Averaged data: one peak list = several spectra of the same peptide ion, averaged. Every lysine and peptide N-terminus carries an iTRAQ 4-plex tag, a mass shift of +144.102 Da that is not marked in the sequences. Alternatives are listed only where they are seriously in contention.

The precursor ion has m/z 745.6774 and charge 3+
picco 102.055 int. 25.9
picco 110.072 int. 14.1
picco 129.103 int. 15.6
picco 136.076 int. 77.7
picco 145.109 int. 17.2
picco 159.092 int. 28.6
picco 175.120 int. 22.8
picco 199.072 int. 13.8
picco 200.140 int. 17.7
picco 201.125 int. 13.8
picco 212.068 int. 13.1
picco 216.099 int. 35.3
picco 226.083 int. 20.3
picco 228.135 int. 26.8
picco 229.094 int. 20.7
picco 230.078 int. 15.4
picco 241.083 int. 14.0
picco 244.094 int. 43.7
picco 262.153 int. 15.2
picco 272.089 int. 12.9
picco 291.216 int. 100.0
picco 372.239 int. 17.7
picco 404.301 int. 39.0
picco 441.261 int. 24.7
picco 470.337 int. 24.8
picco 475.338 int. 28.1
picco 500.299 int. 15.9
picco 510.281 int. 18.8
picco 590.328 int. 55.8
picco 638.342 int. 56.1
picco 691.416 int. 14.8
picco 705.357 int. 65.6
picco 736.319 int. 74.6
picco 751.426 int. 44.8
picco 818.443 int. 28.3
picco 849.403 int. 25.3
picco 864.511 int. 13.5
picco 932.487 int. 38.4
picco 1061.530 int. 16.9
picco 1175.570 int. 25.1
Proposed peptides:
  LNS(+79.97)S(+79.97)QLLNENLDNTLSR, probability 99%
Modifications: phosphorylation on S3 and phosphorylation on S4
Intensity explained: 38%
Order not fixed by the main ion series: L1-N2, S3-L7, N13-L15
Marked peaks: {"imm(E)": 102.055, "cleaved tag": 145.109, "y1": 175.120, "y2": 262.153, "b2": 372.239, "b3-H3PO4": 441.261, "y5": 590.328, "y6": 705.357, "b5-H3PO4": 736.319, "y7": 818.443, "b6-H3PO4": 849.403, "y8": 932.487, "y9": 1061.530, "y10": 1175.570}

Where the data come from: Taxon: Plasmodium falciparum. Acquired with HCD fragmentation.